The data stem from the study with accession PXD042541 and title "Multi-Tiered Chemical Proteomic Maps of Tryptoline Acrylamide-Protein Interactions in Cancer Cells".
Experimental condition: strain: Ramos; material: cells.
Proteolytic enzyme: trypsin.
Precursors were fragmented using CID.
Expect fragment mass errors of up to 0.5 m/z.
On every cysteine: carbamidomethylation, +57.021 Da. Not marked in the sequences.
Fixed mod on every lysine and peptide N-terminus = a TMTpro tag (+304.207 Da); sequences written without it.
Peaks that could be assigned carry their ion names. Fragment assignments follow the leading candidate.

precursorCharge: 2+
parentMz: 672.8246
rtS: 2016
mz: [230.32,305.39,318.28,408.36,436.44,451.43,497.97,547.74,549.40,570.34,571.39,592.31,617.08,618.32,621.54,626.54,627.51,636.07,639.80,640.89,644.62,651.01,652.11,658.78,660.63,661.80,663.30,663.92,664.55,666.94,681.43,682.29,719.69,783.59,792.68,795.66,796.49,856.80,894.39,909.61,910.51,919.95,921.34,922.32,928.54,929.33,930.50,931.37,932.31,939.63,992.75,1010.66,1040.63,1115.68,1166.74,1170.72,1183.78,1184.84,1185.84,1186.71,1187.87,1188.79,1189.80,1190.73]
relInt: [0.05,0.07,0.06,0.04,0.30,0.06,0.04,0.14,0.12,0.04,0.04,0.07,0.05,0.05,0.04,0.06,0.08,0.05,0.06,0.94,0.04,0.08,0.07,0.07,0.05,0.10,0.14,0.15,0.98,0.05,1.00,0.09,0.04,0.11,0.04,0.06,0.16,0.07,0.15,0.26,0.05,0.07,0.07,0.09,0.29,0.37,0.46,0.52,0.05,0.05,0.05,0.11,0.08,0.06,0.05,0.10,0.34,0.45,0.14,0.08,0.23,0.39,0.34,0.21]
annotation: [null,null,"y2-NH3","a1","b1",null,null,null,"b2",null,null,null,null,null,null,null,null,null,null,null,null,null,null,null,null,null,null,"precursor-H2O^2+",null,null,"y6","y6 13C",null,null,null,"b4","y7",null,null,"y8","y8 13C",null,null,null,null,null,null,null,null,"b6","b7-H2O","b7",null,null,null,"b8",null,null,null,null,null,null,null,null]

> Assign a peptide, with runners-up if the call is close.
MIDMGSACR
Match confidence: 0.99

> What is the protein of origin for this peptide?
Kinesin-like protein KIF2C (KIF2C, Q99661), residues 448 to 456.

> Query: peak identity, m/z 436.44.
The signal at m/z 436.44 is annotated b1: the first residue (M), charge 1+.

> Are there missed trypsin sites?
It has none.

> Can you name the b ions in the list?
b1, b2, b4, b6, b7 and b8.